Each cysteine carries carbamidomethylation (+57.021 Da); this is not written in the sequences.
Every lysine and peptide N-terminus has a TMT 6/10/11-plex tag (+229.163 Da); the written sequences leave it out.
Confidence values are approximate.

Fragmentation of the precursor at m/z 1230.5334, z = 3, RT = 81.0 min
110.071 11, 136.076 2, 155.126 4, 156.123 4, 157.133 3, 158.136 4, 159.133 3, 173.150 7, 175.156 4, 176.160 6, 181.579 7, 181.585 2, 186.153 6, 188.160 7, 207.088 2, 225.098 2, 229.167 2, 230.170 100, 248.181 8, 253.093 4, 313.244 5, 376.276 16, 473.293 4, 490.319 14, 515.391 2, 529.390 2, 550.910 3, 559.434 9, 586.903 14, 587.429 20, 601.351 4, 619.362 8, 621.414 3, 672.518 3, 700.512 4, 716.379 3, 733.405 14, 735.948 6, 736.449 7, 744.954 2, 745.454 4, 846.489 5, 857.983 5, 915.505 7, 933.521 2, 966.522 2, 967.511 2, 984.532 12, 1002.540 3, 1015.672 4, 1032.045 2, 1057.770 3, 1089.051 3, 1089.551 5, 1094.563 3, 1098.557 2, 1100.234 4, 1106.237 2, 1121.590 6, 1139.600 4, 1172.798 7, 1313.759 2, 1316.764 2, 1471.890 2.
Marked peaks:
m/z 230.170: cleaved tag
m/z 587.429: b1
m/z 376.276: y1
m/z 490.319: y2
m/z 733.405: y4
m/z 586.903: b4²⁺
m/z 110.071: H immonium
m/z 559.434: a1
m/z 619.362: y3
m/z 1172.798: b4
m/z 736.449: b7-H3PO4²⁺ M+1
m/z 915.505: y6-H2O
m/z 735.948: b7-H3PO4²⁺
m/z 846.489: y5
m/z 857.983: b9-H3PO4²⁺
m/z 253.093: int. DH
m/z 601.351: y3-H2O
m/z 473.293: y2-NH3
m/z 1139.600: y8-H3PO4
m/z 700.512: b2
m/z 672.518: a2
m/z 621.414: b5-H3PO4²⁺
m/z 716.379: y4-NH3
m/z 1002.540: y7-H3PO4
m/z 1057.770: b3
m/z 933.521: y6
m/z 225.098: int. DH-CO
m/z 136.076: Y immonium
m/z 529.390: b3²⁺
Possible identities:
* KIKDS(ph)NDEDDS(ph)Y(ph)DHS(ph)SINENK [0.90]
* KIKDS(ph)NDEDDS(ph)Y(ph)DHSS(ph)INENK [0.10]
The doubt is over which residue is modified.
Calculated monoisotopic mass: 3688.5797 Da
Mass error: -0.4 ppm
From protein: Transcription elongation factor SPT6, putative (PF3D7_1406200, Q8IM32)
Residues: 389-409
Species: Plasmodium falciparum
Measured neutral mass: 3688.578 Da
Order not fixed by the main ion series: S5-S15

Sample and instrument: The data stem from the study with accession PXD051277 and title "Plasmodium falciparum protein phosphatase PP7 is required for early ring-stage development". Derived from Plasmodium falciparum 3D7. Conditions of this sample: strain: 3D7 DiCre PP7-HA:loxP; material: schizonts (saponin-lysed parasite pellet); medium: RPMI 1640 with Albumax II in human erythrocytes; extract: SMOAC phosphopeptide enrichment, basic reversed-phase fractionation; tmt channels: vehicle (DMSO) vs rapamycin-induced PP7 disruption, 5 each; fraction: fraction 4. Proteolysis was carried out with trypsin. Peptides were fragmented with HCD and the spectra were recorded on Orbitrap Eclipse.